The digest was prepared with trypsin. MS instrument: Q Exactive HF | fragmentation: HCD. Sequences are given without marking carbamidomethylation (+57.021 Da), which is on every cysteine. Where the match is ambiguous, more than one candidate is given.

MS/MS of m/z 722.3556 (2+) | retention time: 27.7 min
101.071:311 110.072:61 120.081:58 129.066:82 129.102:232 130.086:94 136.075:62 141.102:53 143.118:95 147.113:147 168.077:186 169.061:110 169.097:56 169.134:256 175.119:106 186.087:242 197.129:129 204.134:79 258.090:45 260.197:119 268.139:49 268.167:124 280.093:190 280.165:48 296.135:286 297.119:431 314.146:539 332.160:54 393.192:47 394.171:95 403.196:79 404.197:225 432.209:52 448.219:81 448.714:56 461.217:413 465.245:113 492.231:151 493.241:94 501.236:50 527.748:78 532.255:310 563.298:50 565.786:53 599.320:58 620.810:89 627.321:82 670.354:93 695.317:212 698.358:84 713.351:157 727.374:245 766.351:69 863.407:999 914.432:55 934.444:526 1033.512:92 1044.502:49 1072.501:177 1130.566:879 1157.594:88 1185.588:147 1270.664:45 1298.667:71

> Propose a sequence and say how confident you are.
QGQPVAPAYAGPCK
Reliability: 0.99

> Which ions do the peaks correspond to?
101.07 -> a1+, 129.07 -> internal-AG, 129.10 -> y1-H2O+, 130.09 -> y1-NH3+, 136.08 -> imm(Y), 141.10 -> internal-AP-CO, 147.11 -> y1+, 168.08 -> b2-H2O+, 169.06 -> b2-NH3+, 169.10 -> internal-AP, 169.13 -> internal-PV-CO, 186.09 -> b2+, 197.13 -> internal-PV, 258.09 -> internal-PC, 268.17 -> internal-PVA, 296.14 -> b3-H2O+, 297.12 -> b3-NH3+, 314.15 -> b3+, 332.16 -> internal-PAY, 393.19 -> b4-H2O+, 394.17 -> b4-NH3+, 403.20 -> internal-APAY, 404.20 -> y3+, 432.21 -> y8++, 461.22 -> y4+, 493.24 -> b5-NH3+, 532.26 -> y5+, 563.30 -> b6-H2O+, 565.79 -> y11++, 599.32 -> internal-PVAPAY, 695.32 -> y6+, 713.35 -> parent-H2O++, 766.35 -> y7+, 863.41 -> y8+, 934.44 -> y9+, 1033.51 -> y10+, 1130.57 -> y11+